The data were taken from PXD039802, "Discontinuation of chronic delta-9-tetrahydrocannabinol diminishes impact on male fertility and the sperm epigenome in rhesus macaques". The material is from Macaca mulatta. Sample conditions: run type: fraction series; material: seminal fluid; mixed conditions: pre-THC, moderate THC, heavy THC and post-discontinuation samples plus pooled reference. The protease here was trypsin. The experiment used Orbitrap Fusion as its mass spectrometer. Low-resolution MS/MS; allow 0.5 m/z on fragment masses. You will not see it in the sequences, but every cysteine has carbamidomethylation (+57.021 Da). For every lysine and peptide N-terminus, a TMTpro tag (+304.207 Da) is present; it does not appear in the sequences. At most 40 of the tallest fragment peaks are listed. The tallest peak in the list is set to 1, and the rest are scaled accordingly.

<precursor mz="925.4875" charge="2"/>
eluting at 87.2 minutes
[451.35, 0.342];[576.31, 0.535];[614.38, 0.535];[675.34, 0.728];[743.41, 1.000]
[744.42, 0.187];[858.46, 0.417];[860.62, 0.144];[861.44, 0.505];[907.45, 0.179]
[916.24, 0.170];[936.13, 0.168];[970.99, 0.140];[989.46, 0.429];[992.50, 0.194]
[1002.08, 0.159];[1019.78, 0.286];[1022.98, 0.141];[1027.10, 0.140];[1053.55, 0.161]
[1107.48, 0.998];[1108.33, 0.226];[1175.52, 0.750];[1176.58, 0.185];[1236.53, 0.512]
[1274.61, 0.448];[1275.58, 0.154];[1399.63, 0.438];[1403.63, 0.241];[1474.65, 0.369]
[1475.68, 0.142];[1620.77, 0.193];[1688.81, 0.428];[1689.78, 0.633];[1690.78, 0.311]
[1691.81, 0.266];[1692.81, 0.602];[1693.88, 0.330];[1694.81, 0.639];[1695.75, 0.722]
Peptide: AAEVWMDEYK
Probability correct: 99%
Theoretical neutral mass: 1848.9577 Da | Cleavages seen: 9 of 9 | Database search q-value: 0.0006 | Precursor neutral mass: 1848.960 Da
Annotated peaks: 451.35: y1 | 576.31: b3 | 614.38: y2 | 675.34: b4 | 743.41: y3 | 744.42: y3 13C | 858.46: y4 | 861.44: b5 | 916.24: precursor-18(2+) | 989.46: y5 | 992.50: b6 | 1107.48: b7 | 1108.33: b7 13C | 1175.52: y6 | 1176.58: y6 13C | 1236.53: b8 | 1274.61: y7 | 1275.58: y7 13C | 1399.63: b9 | 1403.63: y8 | 1474.65: y9 | 1475.68: y9 13C